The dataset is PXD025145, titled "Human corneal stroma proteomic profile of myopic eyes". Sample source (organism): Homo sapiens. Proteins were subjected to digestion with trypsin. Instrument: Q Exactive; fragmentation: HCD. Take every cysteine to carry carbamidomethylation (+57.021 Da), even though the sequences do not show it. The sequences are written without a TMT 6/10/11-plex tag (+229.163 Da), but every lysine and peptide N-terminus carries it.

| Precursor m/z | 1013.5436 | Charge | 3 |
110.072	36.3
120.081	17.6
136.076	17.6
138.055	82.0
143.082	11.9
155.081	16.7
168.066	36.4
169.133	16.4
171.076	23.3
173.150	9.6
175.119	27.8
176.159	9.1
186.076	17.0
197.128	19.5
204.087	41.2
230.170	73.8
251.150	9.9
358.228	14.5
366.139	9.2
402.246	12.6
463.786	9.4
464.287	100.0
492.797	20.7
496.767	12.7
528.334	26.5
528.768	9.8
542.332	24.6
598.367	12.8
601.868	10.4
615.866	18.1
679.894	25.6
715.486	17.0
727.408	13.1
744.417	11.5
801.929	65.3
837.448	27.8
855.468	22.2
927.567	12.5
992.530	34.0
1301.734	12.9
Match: QKPDGVFQEDAPVIHQEM[+15.9949]IGGLR
Probability correct: 99%
Mods: oxidation on M18 | Chemical formula: C128[13C]8H218N34[15N]2O40S | Error: +0.9 ppm | Share of listed intensity explained: 68% | Cleavages seen: 13 of 22 | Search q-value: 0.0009 | Source protein: Complement C3 (C3, P01024) | Location: 1112-1134 | Taxon: Homo sapiens | Order not shown by the fragments: P3-D4, P12-I14, H15-I19, G20-L22
Matched peaks:
110.072 imm. H
120.081 imm. F
169.133 int(PV-CO)
175.119 y1
197.128 int(PV)
230.170 intact tag
251.150 int(IH)
358.228 b1
402.246 y4
464.287 b4++
492.797 b5++
496.767 y9-CH4SO++
528.768 y9++
542.332 b6++
598.367 y6-CH4SO
615.866 b7++
679.894 b8++
715.486 b2
727.408 y7-CH4SO
744.417 b9++
801.929 b10++
837.448 b11++
855.468 y8-CH4SO
927.567 b4
992.530 y9-CH4SO
1301.734 y12-CH4SO